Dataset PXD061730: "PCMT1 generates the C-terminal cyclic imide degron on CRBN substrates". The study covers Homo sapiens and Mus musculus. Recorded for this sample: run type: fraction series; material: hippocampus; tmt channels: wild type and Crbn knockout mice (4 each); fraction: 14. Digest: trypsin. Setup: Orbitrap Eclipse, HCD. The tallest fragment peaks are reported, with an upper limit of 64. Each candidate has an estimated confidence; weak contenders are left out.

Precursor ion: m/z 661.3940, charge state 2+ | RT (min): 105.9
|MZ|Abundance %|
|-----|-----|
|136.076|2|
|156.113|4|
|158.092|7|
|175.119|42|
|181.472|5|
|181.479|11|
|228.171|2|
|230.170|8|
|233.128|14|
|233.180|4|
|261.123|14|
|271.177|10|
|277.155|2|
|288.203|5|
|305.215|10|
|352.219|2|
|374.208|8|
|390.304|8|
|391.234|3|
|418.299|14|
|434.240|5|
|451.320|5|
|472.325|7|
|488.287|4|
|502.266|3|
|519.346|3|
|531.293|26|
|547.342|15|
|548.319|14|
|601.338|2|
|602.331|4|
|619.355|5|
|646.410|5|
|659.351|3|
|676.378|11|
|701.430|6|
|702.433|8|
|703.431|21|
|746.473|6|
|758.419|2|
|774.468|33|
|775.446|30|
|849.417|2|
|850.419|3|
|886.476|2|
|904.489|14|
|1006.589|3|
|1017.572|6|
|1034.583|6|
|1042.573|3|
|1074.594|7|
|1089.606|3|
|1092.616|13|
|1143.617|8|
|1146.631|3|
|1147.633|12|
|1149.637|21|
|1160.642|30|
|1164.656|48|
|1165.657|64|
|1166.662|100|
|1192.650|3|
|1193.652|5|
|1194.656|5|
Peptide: [TMTpro]-LEVGAPYLR
Confidence: 0.99
Other candidates: none
Mods: a TMTpro tag on the N-terminus
Formula: C55[13C]7H101N13[15N]2O16
Calculated mass: 1320.7726 Da
Precursor mass error: +0.6 ppm
Share of listed intensity explained: 42%
Stretches of unproven order: P6-Y7
Annotated peaks:
y1	175.119
y2	288.203
y4	548.319
y5	619.355
y6	676.378
y7	775.446
y8	904.489
b1	418.299
b2	547.342
b3	646.410
b4	703.431
b5	774.468
b7	1034.583
y1-17	158.092
y2-17	271.177
y3-17	434.240
y4-17	531.293
y5-17	602.331
y6-17	659.351
y7-17	758.419
y8-18	886.476
a1	390.304
a2	519.346
a5	746.473
a7	1006.589
PYL internal	374.208
immonium Y	136.076
whole tag	305.215